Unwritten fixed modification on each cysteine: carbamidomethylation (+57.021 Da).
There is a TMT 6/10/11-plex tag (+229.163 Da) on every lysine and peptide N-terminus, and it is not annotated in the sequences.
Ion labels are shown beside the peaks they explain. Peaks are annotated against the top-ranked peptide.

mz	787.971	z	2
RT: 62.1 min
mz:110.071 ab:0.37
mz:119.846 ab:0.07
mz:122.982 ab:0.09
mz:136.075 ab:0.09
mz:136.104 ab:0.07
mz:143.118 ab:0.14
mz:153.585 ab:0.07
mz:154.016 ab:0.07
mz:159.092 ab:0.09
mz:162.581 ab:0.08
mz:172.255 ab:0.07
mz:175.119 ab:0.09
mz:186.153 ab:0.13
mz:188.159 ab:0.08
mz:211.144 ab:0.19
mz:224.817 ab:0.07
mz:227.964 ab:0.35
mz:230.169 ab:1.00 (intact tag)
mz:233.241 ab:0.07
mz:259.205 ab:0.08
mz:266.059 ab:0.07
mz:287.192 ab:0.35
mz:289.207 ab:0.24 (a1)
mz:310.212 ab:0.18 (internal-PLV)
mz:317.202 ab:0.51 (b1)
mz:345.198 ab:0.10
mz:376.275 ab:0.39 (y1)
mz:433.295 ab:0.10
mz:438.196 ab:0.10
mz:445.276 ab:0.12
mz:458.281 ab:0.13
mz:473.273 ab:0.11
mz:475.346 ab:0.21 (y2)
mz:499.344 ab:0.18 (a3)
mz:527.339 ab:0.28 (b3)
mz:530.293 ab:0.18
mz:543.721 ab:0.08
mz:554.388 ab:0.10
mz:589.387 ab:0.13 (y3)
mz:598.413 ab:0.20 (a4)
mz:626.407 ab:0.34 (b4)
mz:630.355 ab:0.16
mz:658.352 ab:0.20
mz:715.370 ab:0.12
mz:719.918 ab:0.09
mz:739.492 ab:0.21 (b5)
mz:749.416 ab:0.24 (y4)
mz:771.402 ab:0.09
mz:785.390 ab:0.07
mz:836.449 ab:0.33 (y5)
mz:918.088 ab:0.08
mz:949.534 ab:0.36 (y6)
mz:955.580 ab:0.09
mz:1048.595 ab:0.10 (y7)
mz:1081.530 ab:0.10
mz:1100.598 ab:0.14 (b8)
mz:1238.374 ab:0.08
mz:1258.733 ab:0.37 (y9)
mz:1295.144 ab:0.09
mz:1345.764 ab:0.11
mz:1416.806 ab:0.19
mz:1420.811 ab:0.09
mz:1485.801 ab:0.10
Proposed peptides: {"SPLVLSCNVK": "99%"}
PTMs: only the fixed ones | Formula: C64[13C]8H125N15[15N]2O19S | Calculated mass: 1573.9267 Da | Share of listed intensity explained: 50% | Bond coverage: 8 of 9 | Protein match: Basigin, isoform G (Bsg, Q7KTJ7) | Position in protein: 420-429 | Species: Drosophila melanogaster | Order not fixed by the main ion series: P2-L3

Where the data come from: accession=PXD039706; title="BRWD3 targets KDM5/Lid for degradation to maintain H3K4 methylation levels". The sample originates from Drosophila melanogaster. Sample details: material: embryos; time: 18-24 h after egg laying; extract: anti-HA immunoprecipitation; mixed conditions: BRWD3-HA IP and Oregon-R control IP, 3 replicates each. Protein digestion was performed with trypsin. MS2 spectra: HCD, acquired on Orbitrap Fusion.